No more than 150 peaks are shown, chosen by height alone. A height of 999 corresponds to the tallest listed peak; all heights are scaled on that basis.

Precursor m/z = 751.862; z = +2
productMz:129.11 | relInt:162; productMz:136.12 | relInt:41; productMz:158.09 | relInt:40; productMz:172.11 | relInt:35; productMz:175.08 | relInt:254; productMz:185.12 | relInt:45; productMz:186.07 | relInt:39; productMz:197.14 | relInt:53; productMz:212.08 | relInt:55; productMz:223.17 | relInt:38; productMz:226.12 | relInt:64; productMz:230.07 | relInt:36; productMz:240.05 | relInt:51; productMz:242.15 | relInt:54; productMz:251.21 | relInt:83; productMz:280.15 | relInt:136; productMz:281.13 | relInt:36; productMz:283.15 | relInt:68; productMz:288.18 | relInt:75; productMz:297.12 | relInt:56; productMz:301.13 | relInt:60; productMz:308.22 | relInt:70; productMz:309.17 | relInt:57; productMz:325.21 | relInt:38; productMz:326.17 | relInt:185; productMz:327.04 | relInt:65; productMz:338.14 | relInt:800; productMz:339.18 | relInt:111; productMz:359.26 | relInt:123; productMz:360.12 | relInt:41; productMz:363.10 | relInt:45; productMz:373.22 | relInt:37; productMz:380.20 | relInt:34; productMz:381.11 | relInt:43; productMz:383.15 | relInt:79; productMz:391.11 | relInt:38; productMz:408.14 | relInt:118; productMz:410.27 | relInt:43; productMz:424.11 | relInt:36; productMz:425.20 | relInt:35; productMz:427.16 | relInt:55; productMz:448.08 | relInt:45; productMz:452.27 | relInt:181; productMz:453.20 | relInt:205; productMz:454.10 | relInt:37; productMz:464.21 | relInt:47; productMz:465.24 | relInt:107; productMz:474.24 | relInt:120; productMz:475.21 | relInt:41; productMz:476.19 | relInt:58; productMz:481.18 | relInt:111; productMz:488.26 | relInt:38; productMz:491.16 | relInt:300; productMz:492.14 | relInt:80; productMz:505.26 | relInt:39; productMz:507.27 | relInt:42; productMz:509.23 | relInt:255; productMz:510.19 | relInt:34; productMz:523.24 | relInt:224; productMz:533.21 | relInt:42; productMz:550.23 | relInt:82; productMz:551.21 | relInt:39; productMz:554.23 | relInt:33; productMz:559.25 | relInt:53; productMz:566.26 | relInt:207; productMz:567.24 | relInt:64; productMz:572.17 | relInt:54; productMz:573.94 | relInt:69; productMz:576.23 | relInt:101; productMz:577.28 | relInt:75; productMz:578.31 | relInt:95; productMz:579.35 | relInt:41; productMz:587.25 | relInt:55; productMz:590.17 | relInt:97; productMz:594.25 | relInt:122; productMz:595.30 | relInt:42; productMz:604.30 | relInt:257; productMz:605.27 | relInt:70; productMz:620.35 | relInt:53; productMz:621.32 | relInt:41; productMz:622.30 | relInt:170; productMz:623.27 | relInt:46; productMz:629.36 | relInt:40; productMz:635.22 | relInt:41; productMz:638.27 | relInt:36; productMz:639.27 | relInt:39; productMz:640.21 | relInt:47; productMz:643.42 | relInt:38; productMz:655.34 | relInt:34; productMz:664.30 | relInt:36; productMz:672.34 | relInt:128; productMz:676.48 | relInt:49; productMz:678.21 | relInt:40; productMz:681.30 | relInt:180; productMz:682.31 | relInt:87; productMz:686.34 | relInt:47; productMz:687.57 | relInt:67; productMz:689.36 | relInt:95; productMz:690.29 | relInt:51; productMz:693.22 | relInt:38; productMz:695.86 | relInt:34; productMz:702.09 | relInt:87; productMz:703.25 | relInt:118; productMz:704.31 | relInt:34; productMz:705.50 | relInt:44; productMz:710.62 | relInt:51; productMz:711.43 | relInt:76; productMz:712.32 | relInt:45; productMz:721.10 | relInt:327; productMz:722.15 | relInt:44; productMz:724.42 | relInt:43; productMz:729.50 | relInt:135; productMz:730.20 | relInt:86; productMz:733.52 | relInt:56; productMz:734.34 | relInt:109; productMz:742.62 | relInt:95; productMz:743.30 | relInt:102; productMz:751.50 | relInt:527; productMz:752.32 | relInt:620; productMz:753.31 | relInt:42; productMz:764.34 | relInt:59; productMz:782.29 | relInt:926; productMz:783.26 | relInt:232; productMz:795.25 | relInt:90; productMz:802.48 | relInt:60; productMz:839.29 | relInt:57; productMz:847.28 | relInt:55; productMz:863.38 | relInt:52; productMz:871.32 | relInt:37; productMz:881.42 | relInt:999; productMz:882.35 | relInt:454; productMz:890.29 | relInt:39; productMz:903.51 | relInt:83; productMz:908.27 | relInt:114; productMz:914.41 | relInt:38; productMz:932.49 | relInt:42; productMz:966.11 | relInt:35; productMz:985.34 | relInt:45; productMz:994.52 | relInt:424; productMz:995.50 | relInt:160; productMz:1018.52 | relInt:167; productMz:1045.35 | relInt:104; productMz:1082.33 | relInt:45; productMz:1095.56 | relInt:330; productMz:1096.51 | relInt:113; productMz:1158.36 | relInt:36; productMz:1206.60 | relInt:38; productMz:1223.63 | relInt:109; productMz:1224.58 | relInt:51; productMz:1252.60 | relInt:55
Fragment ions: 136.12 immonium Y; 158.09 y1-NH3; 175.08 y1; 280.15 b2; 338.14 y2; 380.20 a3; 391.11 b3-NH3; 408.14 b3; 453.20 y3; 454.10 y3 M+1; 481.18 a4; 491.16 b4-H2O; 509.23 b4; 510.19 b4 M+1; 566.26 y4; 567.24 y4 M+1; 594.25 a5; 604.30 b5-H2O; 622.30 b5; 623.27 b5 M+1; 664.30 y5-NH3; 681.30 y5; 682.31 y5 M+1; 703.25 b6-H2O; 764.34 y6-H2O; 782.29 y6; 783.26 y6 M+1; 863.38 y7-H2O; 881.42 y7; 882.35 y7 M+1; 994.52 y8; 995.50 y8 M+1; 1095.56 y9; 1096.51 y9 M+1; 1206.60 y10-NH3; 1223.63 y10; 1224.58 y10 M+1
Proposed peptide: KC(+47.98)QTLVTDIDYR (confidence 90%)
Chemical formula: C62H103N17O24S
Matched intensity: 47%
Bonds covered: 10 of 11
Source protein: Nebulin (NEB, P20929)
Location: 4072-4083
Species: Homo sapiens
Precursor neutral mass: 1501.709 Da

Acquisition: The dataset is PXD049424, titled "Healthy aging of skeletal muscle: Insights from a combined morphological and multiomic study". The sample was taken from Homo sapiens. Sample details: material: skeletal muscle biopsy; clinical group: healthy (no neuromuscular disorder); extract: whole tissue protein lysate, tryptic digest. Proteins were cut into peptides with trypsin. MS2 spectra: HCD, acquired on Orbitrap Fusion Lumos. Fragment tolerance: 0.5 m/z.